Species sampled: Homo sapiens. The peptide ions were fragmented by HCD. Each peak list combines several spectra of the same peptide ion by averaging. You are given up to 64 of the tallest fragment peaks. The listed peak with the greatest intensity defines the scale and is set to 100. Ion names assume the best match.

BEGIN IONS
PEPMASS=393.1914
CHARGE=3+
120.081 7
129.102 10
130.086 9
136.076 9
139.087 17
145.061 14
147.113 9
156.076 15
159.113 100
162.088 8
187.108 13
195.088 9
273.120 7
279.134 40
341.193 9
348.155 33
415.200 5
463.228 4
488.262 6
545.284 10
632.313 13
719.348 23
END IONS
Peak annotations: 147.113 = y1 +K; 341.193 = y3 +GH; 488.262 = y4 +F; 545.284 = y5 +G; 632.313 = y6 +S; 719.348 = y7 +S; 187.108 = b2 +SV; 129.102 = y1-H2O; 130.086 = y1-NH3; 415.200 = y8-H2O²⁺; 159.113 = a2; 145.061 = SG internal; 195.088 = GH internal; 273.120 = SGQ internal; 120.081 = imm F
Peptide matches: {"SVSGQSSGFGHK": "almost certain"}
Protein match: Hornerin (HRNR, Q86YZ3)
Location: 693-704
Order taken from the database: S1-V2, S3-Q5, G10-H11